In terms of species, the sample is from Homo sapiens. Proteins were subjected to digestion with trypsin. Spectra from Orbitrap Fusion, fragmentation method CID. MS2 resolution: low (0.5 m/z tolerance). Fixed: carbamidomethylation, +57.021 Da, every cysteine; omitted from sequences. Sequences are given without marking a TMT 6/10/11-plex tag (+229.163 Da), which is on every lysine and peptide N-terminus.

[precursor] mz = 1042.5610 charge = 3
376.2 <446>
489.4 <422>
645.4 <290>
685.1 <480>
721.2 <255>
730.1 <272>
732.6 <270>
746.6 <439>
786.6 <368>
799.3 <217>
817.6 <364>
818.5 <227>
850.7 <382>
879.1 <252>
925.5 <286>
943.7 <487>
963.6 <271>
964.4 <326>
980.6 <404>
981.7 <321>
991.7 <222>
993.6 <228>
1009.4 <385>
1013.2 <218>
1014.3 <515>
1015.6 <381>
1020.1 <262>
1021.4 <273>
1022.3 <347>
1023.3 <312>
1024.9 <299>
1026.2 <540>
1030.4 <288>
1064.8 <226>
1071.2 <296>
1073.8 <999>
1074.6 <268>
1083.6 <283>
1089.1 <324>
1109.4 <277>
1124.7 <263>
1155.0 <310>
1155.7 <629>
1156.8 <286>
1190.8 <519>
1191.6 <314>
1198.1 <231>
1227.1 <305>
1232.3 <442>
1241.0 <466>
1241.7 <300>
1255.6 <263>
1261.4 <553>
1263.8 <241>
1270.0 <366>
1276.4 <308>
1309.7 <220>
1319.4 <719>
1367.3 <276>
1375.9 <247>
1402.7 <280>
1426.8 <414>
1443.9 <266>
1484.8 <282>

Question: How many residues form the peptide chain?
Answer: 25 amino acid residues.

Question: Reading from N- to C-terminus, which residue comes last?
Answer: K (lysine).

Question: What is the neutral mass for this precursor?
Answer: 3124.661 Da, which is the difference m/z − 1.00728 multiplied by 3.

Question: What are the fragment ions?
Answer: y1+ +K = 376.2, y2+ +L = 489.4, y4+ +GV = 645.4, y5+ +T = 746.6, y6+ +A = 817.6, y7+ +Y = 980.6, y11+ = 1426.8, b9+ = 1155.7, b12++ +MTA = 730.1, b13++ +L = 786.6, b14++ +Q = 850.7, b15++ +G = 879.1, b16++ +E = 943.7, b17++ +M = 1009.4, b18++ +E = 1073.8, b19++ +Y = 1155.0, b20++ +A = 1190.8, b21++ +T = 1241.0, b22++ +G = 1270.0, b23++ +V = 1319.4, b24++ +L = 1375.9, y7-NH3+ = 963.6, b21-H2O++ = 1232.3, y6+ 13C = 818.5, y7+ 13C = 981.7, b9+ 13C = 1156.8

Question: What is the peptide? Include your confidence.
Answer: DRGNVASLIMTALQGEMEYATGVLK
Posterior probability: 0.99

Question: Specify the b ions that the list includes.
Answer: b9, b12, b13, b14, b15, b16, b17, b18, b19, b20, b21, b22, b23 and b24.

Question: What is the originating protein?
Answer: Plexin-A1 (PLXNA1, Q9UIW2), residues 1385 to 1409.